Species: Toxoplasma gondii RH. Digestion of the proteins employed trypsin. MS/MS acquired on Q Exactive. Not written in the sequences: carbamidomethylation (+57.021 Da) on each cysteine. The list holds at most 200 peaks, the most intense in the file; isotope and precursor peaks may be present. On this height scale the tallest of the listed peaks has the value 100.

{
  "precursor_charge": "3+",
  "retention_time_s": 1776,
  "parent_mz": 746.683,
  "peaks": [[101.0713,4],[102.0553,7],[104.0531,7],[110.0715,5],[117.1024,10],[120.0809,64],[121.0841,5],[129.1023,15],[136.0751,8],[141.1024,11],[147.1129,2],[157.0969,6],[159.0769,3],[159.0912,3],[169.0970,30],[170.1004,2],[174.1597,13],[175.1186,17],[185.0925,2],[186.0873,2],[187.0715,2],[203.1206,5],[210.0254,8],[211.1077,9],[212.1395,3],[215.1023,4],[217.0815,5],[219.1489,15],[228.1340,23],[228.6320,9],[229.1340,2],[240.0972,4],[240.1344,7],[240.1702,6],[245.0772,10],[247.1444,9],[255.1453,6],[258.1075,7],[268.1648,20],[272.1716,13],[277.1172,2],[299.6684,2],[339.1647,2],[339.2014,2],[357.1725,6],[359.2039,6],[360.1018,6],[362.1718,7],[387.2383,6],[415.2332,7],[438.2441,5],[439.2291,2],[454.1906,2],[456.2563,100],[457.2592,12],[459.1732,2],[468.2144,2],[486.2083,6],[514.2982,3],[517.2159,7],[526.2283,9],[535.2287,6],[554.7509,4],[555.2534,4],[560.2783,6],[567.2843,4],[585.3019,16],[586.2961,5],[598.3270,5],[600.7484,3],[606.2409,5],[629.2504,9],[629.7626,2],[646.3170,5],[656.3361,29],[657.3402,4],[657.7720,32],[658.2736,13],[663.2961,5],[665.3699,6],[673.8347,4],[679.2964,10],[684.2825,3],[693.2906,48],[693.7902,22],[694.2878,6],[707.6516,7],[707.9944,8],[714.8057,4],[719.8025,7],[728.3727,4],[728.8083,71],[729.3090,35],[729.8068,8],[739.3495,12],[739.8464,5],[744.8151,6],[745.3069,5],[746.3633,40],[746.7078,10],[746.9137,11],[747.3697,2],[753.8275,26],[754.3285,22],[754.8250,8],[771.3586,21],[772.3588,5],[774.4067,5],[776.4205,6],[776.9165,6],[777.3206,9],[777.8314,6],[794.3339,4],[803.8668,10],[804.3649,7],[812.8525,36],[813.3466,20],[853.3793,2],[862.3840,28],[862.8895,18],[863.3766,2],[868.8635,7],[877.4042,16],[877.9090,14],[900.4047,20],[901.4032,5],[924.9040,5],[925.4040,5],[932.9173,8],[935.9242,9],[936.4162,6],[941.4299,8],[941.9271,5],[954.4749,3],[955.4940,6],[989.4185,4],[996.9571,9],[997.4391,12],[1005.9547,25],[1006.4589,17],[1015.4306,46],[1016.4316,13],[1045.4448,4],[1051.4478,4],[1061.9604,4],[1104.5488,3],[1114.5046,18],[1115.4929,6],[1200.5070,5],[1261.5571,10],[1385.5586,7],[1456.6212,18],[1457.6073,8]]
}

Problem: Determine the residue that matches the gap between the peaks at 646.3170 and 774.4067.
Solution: Peak-to-peak difference 128.0897; matches lysine (K), residue mass 128.0950.

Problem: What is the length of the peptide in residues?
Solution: A total of 18 residues.

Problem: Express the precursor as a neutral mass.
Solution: Result 2237.027 Da; calc: (m/z − 1.00728) × 3.

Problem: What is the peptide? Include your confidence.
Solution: VQEQFEMENESLKDENLR
Estimated confidence: 99%

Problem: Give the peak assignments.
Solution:
101.0713: imm(Q)
102.0553: imm(E)
104.0531: imm(M)
120.0809: imm(F)
121.0841: imm(F) M+1
175.1186: y1
211.1077: b2-NH3
228.1340: b2
339.1647: b3-H2O
357.1725: b3
468.2144: b4-NH3
646.3170: y5
673.8347: y11++
739.3495: y12++
739.8464: y12++ M+1
774.4067: y6
803.8668: y13++
804.3649: y13++ M+1
877.4042: y14++
877.9090: y14++ M+1
932.9173: y15-NH3++
941.4299: y15++
941.9271: y15++ M+1
996.9571: y16-H2O++
997.4391: y16-NH3++
1005.9547: y16++
1006.4589: y16++ M+1

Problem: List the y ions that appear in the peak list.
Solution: y1, y5, y6, y11, y12, y13, y14, y15 and y16.

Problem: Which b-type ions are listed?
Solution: b2 and b3.

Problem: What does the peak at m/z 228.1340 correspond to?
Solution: The signal at m/z 228.1340 is annotated b2: the first 2 residues (VQ), charge 1+.